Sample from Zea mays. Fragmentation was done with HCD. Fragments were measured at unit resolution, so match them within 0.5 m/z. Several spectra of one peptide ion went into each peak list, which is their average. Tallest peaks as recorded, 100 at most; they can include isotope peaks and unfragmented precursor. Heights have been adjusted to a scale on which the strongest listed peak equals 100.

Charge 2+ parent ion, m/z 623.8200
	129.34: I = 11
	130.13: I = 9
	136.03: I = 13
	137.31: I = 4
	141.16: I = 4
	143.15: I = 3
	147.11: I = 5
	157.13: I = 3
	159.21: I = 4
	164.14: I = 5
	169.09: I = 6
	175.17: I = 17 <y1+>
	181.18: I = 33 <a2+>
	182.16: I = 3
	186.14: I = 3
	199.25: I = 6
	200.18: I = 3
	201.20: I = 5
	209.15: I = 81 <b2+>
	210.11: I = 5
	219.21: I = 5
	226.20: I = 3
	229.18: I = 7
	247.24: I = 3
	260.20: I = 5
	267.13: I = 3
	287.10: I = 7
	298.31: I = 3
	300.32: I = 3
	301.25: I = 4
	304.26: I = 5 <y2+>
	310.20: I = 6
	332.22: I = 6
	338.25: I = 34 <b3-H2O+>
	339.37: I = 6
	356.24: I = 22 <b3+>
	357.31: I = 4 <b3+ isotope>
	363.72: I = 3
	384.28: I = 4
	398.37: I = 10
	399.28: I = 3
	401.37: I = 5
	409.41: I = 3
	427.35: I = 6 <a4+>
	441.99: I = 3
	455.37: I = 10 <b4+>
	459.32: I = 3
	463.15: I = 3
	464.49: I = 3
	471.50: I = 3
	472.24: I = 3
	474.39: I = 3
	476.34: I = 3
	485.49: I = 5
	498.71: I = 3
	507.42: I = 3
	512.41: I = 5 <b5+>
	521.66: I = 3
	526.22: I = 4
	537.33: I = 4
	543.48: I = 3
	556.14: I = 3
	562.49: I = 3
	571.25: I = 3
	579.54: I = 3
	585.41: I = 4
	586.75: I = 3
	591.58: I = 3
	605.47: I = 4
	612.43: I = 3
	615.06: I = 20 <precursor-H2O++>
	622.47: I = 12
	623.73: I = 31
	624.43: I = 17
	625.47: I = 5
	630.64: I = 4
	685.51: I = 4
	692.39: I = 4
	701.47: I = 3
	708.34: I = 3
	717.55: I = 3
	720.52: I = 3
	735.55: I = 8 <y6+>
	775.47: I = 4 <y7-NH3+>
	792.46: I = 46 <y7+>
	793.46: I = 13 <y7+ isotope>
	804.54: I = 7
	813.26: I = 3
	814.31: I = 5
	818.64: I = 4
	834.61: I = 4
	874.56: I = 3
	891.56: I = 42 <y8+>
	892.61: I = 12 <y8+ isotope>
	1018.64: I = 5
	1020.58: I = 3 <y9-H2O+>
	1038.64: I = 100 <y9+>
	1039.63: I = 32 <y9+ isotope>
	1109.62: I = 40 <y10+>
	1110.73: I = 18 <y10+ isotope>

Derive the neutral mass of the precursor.
1245.625 Da. Working: subtract the proton mass 1.00728 from the m/z, then multiply by 2.

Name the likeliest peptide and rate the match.
HAFVGLGFNER, high, 99%

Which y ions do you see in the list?
y1, y2, y6, y7, y8, y9 and y10.